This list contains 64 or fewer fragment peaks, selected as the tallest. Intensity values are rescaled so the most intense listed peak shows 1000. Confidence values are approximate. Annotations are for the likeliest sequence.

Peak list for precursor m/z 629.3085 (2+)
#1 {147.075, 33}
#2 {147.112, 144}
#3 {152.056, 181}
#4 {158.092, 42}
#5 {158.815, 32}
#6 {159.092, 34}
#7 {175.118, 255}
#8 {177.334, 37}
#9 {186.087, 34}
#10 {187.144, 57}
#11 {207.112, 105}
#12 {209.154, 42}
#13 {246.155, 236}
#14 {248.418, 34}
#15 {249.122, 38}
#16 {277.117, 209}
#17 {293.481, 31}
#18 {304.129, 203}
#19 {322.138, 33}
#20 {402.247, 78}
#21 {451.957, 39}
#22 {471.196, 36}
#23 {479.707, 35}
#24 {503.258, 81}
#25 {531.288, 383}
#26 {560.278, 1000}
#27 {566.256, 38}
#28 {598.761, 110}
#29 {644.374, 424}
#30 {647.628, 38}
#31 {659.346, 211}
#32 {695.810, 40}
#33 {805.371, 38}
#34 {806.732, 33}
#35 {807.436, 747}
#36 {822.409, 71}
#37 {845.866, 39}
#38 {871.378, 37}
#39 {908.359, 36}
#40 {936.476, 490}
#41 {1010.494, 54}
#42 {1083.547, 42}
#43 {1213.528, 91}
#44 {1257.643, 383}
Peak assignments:
* 175.12 = y1
* 402.25 = y3
* 531.29 = y4
* 644.37 = y5
* 807.44 = y6
* 936.48 = y7
* 1083.55 = y8
* 322.14 = b3
* 158.09 = y1-NH3
* 304.13 = b3-H2O
* 147.08 = a2
* 249.12 = int(FE-CO)
* 277.12 = int(FE)
Possible peptides:
  SSFEYLEQVR	99%
Explained intensity: 47% | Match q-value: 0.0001 | From protein: Nucleolar GTP-binding protein 1 (nog-1, O44411) | Position in protein: 147-156 | Taxon: Caenorhabditis elegans

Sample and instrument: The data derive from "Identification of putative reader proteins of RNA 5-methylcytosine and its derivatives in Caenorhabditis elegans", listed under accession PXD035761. Origin (species): Caenorhabditis elegans. Experimental condition: material: whole worm lysate, RNA bait pulldown; time: gravid adult; medium: NGM plates with E. coli HB101. Peptides were produced with trypsin as the protease. The experiment used Q Exactive as its mass spectrometer. Multiply charged fragments may be listed at their singly charged m/z, since the data were charge-deconvoluted.